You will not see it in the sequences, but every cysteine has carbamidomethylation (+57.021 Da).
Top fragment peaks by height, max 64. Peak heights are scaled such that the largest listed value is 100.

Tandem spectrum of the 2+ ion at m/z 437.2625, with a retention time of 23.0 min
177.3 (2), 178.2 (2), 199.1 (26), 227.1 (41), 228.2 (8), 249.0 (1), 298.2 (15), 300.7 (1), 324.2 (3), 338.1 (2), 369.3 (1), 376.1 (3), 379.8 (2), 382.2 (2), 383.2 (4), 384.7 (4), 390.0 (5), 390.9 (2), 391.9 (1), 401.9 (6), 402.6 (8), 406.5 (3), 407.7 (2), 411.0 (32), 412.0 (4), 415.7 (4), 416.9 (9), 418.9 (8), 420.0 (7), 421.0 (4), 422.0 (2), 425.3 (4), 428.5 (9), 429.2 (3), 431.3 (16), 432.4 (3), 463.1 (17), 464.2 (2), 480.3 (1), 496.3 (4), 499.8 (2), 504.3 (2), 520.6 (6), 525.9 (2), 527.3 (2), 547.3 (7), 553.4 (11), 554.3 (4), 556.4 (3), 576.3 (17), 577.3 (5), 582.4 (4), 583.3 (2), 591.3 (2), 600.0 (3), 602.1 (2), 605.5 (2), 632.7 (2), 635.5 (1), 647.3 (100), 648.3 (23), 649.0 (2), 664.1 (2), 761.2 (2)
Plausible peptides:
1. IIAISNSR (0.99)
Chemical formula: C37H68N12O12
Calculated mass: 872.5080 Da
Error: +2.8 ppm
Explained intensity: 54%
Bond coverage: 4 of 7
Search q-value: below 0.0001
Source protein: Glutamate dehydrogenase (B2M23_12815, A0AAC9QVE4)
Protein's organism: Eubacterium limosum
Assigned peaks:
199.1	a2
227.1	b2
298.2	b3
324.2	y6²⁺
376.1	y3
428.5	precursor-H2O²⁺
463.1	y4
464.2	y4 M+1
576.3	y5
577.3	y5 M+1
647.3	y6
648.3	y6 M+1

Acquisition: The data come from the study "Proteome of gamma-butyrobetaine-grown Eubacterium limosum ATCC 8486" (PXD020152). The sample was obtained from Eubacterium limosum. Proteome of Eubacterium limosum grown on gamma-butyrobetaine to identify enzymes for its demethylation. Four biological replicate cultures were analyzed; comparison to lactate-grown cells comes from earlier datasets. Digestion protease: trypsin. Recorded on Orbitrap Fusion. Fragment tolerance: 0.5 m/z.